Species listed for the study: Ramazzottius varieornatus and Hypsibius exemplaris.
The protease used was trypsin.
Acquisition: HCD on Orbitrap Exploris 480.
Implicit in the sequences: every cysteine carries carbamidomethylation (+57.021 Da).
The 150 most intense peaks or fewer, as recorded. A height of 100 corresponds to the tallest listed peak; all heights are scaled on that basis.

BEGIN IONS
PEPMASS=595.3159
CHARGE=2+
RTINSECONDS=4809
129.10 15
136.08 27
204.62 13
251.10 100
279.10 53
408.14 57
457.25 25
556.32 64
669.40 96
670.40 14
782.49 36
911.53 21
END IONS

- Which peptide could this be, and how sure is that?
  DYEILVNPAR, probability 99%

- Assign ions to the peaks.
  - 251.10: a2
- 669.40: y6
- 556.32: y5
- 408.14: b3
- 279.10: b2
- 782.49: y7
- 136.08: Imm-Y
- 457.25: y4
- 911.53: y8